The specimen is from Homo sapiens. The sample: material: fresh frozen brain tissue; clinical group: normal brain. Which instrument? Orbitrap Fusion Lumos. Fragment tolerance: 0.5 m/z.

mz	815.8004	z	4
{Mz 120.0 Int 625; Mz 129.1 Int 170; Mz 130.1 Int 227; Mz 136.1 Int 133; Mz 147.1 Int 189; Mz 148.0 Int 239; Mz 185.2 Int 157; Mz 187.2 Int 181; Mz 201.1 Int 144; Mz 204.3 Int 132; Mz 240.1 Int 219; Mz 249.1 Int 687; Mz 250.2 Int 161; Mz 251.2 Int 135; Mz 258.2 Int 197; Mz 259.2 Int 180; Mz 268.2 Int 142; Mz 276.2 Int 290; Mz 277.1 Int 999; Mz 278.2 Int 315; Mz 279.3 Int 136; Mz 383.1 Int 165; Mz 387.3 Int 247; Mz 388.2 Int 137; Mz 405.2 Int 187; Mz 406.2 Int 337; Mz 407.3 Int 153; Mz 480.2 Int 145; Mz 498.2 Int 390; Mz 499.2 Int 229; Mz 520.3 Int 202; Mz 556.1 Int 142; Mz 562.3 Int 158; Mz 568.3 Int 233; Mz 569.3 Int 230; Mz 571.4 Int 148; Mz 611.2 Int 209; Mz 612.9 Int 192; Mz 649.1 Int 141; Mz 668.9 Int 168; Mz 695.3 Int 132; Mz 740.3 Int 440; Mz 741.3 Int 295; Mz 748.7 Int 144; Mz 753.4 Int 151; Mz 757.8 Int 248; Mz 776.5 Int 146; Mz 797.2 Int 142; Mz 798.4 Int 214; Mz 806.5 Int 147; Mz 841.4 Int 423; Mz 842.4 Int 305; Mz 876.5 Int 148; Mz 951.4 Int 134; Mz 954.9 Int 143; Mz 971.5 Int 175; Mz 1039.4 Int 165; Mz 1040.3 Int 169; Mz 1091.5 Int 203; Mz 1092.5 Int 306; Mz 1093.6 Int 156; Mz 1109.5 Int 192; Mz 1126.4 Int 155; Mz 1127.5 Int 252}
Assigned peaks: none
Candidate: not identified